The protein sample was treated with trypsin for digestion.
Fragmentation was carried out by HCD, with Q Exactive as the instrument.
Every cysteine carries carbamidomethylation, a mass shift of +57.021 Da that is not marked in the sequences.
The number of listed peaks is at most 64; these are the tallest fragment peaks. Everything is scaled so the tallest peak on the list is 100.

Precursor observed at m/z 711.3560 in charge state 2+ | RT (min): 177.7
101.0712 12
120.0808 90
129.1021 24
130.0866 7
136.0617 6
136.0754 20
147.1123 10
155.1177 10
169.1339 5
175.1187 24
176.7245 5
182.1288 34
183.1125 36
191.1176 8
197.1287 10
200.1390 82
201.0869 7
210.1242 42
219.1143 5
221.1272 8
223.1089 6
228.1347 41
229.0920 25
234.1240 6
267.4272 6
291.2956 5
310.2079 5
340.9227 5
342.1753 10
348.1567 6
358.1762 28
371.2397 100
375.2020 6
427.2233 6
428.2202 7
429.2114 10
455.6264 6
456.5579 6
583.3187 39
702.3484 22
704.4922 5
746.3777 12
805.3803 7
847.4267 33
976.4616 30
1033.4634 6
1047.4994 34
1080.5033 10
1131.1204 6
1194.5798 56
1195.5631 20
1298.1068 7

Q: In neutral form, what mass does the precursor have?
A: The neutral mass is 1420.697 Da, from (m/z − 1.00728) × 2.

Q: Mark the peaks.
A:
y1	175.1187
y3	371.2397
y5	583.3187
y6	746.3777
y7	847.4267
y8	976.4616
y9	1047.4994
y10	1194.5798
b2	228.1347
b3	375.2020
b2-18	210.1242
b3-17	358.1762
b4-17	429.2114
b9-18	1033.4634
a1	101.0712
a2	200.1390
prec-18^2	702.3484
PV-28 internal	169.1339
FA-28 internal	191.1176
PV internal	197.1287
AE internal	201.0869
FA internal	219.1143
FAE internal	348.1567
imm F	120.0808
imm Y	136.0754

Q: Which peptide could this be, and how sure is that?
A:
1. QVFAETYPDPVR: 99%